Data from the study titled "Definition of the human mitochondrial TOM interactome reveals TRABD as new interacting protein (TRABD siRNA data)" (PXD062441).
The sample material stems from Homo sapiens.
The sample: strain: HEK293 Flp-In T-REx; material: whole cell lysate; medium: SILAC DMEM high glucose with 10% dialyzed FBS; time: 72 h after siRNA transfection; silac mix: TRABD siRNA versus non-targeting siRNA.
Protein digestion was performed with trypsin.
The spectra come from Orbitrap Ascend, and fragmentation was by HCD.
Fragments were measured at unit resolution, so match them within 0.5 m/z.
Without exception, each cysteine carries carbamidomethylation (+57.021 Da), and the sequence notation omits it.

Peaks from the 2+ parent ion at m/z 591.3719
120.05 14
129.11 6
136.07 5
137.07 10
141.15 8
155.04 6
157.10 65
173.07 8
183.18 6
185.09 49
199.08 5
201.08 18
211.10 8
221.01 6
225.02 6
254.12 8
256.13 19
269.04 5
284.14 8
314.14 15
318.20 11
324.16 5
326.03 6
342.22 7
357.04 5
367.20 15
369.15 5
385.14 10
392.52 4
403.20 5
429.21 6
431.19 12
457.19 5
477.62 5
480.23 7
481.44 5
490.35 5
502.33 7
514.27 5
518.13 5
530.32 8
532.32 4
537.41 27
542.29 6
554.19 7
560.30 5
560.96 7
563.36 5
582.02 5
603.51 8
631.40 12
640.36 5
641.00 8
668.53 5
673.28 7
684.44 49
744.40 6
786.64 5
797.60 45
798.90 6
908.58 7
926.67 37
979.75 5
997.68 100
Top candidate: ALAELFGLLVK[+8.0142] (confidence 99%)
Modified residues: a heavy SILAC label on K11 | Cleavages seen: 7 of 10 | From protein: E3 ubiquitin-protein ligase HUWE1 (HUWE1, Q7Z6Z7) | Location: 1062-1072 | Protein's organism: Homo sapiens | Precursor neutral mass: 1180.729 Da | Residues whose order the peaks leave open: A1-L2, G7-L9
Annotated peaks:
120.05 14 imm(F)
129.11 6 ?
136.07 5 ?
137.07 10 y1-H2O
141.15 8 ?
155.04 6 y1
157.10 65 a2
173.07 8 ?
183.18 6 ?
185.09 49 b2
199.08 5 ?
201.08 18 ?
211.10 8 ?
221.01 6 ?
225.02 6 ?
254.12 8 y2
256.13 19 b3
269.04 5 ?
284.14 8 ?
314.14 15 ?
318.20 11 ?
324.16 5 ?
326.03 6 ?
342.22 7 ?
357.04 5 ?
367.20 15 b4-H2O or y3
369.15 5 ?
385.14 10 b4
392.52 4 ?
403.20 5 ?
429.21 6 ?
431.19 12 ?
457.19 5 ?
477.62 5 ?
480.23 7 ?
481.44 5 ?
490.35 5 ?
502.33 7 ?
514.27 5 ?
518.13 5 ?
530.32 8 ?
532.32 4 ?
537.41 27 y5
542.29 6 ?
554.19 7 ?
560.30 5 ?
560.96 7 ?
563.36 5 ?
582.02 5 ?
603.51 8 ?
631.40 12 ?
640.36 5 ?
641.00 8 ?
668.53 5 ?
673.28 7 ?
684.44 49 y6
744.40 6 ?
786.64 5 ?
797.60 45 y7
798.90 6 ?
908.58 7 y8-H2O
926.67 37 y8
979.75 5 ?
997.68 100 y9